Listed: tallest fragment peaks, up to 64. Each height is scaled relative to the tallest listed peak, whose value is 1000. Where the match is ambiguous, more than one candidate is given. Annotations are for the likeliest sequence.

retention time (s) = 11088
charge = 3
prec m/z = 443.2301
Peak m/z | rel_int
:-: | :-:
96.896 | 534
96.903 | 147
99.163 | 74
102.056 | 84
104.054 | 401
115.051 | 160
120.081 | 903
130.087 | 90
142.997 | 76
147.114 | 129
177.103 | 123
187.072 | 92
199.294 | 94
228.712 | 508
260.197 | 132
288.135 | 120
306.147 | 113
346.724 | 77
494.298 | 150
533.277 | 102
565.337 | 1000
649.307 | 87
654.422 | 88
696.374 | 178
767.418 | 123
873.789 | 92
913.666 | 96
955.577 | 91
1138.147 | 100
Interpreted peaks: 102.056 -> E immonium | 104.054 -> M immonium | 115.051 -> b2 | 120.081 -> F immonium | 130.087 -> y1-NH3 | 147.114 -> y1 | 187.072 -> int(GE) | 260.197 -> y2 | 288.135 -> int(ASF-H2O) | 306.147 -> int(ASF) | 494.298 -> y4 | 565.337 -> y5 | 696.374 -> y6 | 767.418 -> y7
What it could be: {"GGELGFAMASFLK": 0.99}
Share of listed intensity explained: 62%; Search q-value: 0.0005; Precursor neutral mass: 1326.668 Da; Residues the ladder does not order: E3-F6, S10-F11

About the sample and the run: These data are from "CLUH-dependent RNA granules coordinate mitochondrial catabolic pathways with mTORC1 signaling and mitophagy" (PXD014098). Sample: Mus musculus. Proteins extracted in 4% SDS, acetone precipitated, reduced/alkylated, LysC/trypsin digested, SDB-RPS StageTip desalted; Easy nLC 1000 with 50 cm C18 column, 240 min gradient, Q Exactive Plus DDA top10 HCD; MaxQuant LFQ. Recorded for this sample: material: primary hepatocytes; genotype: liver-specific Cluh knockout. The sample was digested using trypsin. MS2 fragmentation method: HCD.